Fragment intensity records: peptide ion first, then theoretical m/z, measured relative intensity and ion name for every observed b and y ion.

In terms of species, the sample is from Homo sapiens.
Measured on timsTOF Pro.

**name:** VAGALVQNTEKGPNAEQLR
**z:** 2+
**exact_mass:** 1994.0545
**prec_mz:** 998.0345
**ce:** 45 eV
{299.171, 100} b4
{412.255, 82} b5
{416.262, 39} y3
{511.324, 69} b6
{545.304, 16} y4
{616.341, 52} y5
{639.382, 18} b7
{827.437, 16} y7
{854.473, 16} b9
{884.458, 92} y8
{983.516, 32} b10
{1012.553, 84} y9
{1111.611, 35} b11
{1141.596, 40} y10
{1168.632, 34} b12
{1242.644, 82} y11
{1356.687, 42} y12
{1484.745, 73} y13

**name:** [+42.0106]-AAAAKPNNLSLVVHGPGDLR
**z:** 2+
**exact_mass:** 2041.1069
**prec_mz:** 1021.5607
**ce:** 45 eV
{185.092, 74} b2
{256.129, 83} b3
{288.203, 80} y2
{327.166, 63} b4
{455.261, 100} b5
{557.304, 28} y5
{614.326, 44} y6
{666.357, 22} b7
{751.385, 34} y7
{780.400, 51} b8
{850.453, 22} y8
{893.484, 9} b9
{1149.637, 21} y11
{1192.668, 31} b12
{1428.796, 19} b14
{1587.860, 9} y15

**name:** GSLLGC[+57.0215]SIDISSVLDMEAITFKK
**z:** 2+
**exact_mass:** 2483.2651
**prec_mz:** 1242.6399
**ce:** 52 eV
{258.145, 43} b3
{275.208, 65} y2
{371.229, 18} b4
{422.276, 22} y3
{428.250, 50} b5
{523.324, 100} y4
{588.281, 23} b6
{636.408, 20} y5
{675.313, 23} b7
{707.445, 29} y6
{788.397, 26} b8
{836.488, 8} y7
{903.424, 33} b9
{967.528, 34} y8
{1016.508, 48} b10
{1103.540, 34} b11
{1195.639, 33} y10
{1381.740, 25} y12
{1468.772, 8} y13